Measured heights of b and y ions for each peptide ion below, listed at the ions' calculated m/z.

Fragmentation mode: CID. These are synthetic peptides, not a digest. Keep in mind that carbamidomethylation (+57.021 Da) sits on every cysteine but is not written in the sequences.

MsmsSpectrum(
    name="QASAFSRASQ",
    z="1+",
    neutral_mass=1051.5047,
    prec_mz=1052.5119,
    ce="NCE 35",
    x=[358.172,461.247,505.241,548.279,592.273,695.347,748.374,766.384,819.411,853.416,906.443,924.453],
    relInt=[1,4,4,9,2,10,47,19,24,29,94,100],
    ann=["b4","y4","b5","y5","b6","y6","b7","y7","b8","y8","b9","y9"]
)

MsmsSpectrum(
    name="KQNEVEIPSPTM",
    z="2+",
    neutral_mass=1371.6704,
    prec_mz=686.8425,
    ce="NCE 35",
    x=[251.106,257.161,348.159,371.204,421.224,435.191,469.751,500.246,513.267,532.244,561.793,599.315,612.317,645.328,728.357,774.370,841.441,873.439,938.494,1002.481,1025.526,1116.524,1122.579,1223.627,1244.583],
    relInt=[1,1,15,1,1,2,1,3,1,75,1,9,8,21,21,5,100,3,3,1,18,1,1,1,1],
    ann=["y2","b2","y3","b3","b7^2","y4","b8^2","b4","b9^2","y5","b10^2","b5","b11^2","y6","b6","y7","b7","y8","b8","y9","b9","y10","b10","b11","y11"]
)

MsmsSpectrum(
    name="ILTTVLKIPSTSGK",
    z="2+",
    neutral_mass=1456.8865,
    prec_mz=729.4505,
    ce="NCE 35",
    x=[227.175,291.166,328.223,345.195,385.263,392.214,409.243,429.271,479.246,490.331,515.319,528.339,533.847,565.843,576.299,584.371,616.366,641.423,656.398,672.909,689.383,769.518,817.478,882.602,930.562,979.655,1029.630,1066.687,1130.678,1167.735,1231.726,1254.767,1311.788,1344.810],
    relInt=[5,3,4,1,2,4,4,2,4,2,4,23,1,17,94,2,69,11,9,18,67,9,63,59,100,5,21,1,13,7,20,2,5,1],
    ann=["b2","y3","b3","y7^2","b7^2","y4","y8^2","b4","y5","b9^2","y10^2","b5","b10^2","y11^2","y6","b11^2","y12^2","b6","b13^2","y13^2","y7","b7","y8","b8","y9","b9","y10","b10","y11","b11","y12","b12","b13","y13"]
)

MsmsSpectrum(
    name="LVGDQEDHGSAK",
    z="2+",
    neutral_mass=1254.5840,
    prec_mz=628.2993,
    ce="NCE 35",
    x=[213.160,218.150,270.181,305.182,362.203,372.170,385.208,436.199,476.212,493.712,499.262,513.267,519.728,522.223,555.247,571.757,614.289,642.309,743.332,757.336,871.390,894.395,951.417,986.417,1038.449,1043.439,1109.486,1142.507],
    relInt=[4,2,5,4,6,5,6,3,3,4,14,18,5,100,7,16,13,2,11,8,8,9,3,3,5,47,15,7],
    ann=["b2","y2","b3","y3","y4","y7^2","b4","y8^2","b9^2","y9^2","y5","b5","b10^2","y10^2","b11^2","y11^2","y6","b6","y7","b7","y8","b8","b9","y9","b10","y10","b11","y11"]
)